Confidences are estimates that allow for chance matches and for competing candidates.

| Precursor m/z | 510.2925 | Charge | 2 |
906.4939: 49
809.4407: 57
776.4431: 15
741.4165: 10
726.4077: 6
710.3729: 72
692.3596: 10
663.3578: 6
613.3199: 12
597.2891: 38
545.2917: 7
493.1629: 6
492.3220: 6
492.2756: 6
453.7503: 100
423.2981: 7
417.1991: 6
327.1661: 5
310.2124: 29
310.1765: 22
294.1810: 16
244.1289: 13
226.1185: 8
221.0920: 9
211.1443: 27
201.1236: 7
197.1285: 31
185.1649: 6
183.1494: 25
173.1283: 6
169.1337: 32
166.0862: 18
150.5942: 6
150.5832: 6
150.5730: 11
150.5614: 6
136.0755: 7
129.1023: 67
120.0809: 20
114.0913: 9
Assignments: 166.0862 is y1 +F, 294.1810 is y2 +K, 597.2891 is y5 +STD, 710.3729 is y6 +L, 809.4407 is y7 +V, 906.4939 is y8 +P, 453.7503 is y8++, 211.1443 is b2 +LP, 310.2124 is b3 +V, 423.2981 is b4 +L, 726.4077 is b7 +STD, 692.3596 is y6-H2O, 492.3220 is b5-H2O, 183.1494 is a2, 169.1337 is PV-CO internal, 173.1283 is LS-CO internal, 197.1285 is PV internal, 201.1236 is LS internal, 244.1289 is DK internal, 417.1991 is LSTD internal, 613.3199 is PVLSTD internal, 120.0809 is Imm-F
Peptide matches:
1. LPVLSTDKF (confidence 99%)
Elemental formula: C48H78N10O14 | Calculated monoisotopic mass: 1018.5699 Da | Precursor error: +0.5 ppm | Explained intensity: 73% | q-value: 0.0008 | Source protein: COP9 signalosome complex subunit 6 (COPS6, Q7L5N1) | Order taken from the database: S5-D7

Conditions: Organism(s): Homo sapiens. Recorded for this sample: extract: HLA-I bound peptides (immunoprecipitation). No digest: the peptides were measured without adding a protease. MS instrument: Orbitrap Fusion Lumos | fragmentation: HCD.